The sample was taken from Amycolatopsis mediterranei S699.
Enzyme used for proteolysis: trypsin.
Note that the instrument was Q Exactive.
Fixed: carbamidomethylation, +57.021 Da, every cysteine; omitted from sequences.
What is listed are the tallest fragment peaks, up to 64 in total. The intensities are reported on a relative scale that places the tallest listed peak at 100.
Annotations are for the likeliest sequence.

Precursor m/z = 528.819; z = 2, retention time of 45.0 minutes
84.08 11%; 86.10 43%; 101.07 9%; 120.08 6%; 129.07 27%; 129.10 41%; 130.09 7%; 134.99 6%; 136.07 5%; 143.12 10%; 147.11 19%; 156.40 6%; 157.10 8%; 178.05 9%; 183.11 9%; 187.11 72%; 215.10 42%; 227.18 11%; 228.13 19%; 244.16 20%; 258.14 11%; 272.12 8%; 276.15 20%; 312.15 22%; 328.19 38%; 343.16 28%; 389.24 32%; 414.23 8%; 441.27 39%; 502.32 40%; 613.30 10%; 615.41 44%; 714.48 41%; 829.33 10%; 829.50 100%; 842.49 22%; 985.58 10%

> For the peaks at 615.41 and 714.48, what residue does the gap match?
With a residue mass of 99.07, valine (V) matches the gap of 99.07.

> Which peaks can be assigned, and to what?
* 147.11 = y1 +K
* 276.15 = y2 +E
* 389.24 = y3 +L
* 502.32 = y4 +L
* 615.41 = y5 +L
* 714.48 = y6 +V
* 829.50 = y7 +D
* 985.58 = y9 +GV
* 129.07 = b2 +AG
* 228.13 = b3 +V
* 343.16 = b4 +D
* 129.10 = y1-H2O
* 130.09 = y1-NH3
* 258.14 = y2-H2O
* 101.07 = a2
* 157.10 = int. GV
* 187.11 = int. VD-CO
* 215.10 = int. VD
* 227.18 = int. LL
* 272.12 = int. GVD
* 328.19 = int. DVL
* 441.27 = int. DVLL
* 84.08 = imm K-NH3
* 86.10 = imm L/I

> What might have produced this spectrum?
1. AGVDVLLLEK | confident, 99%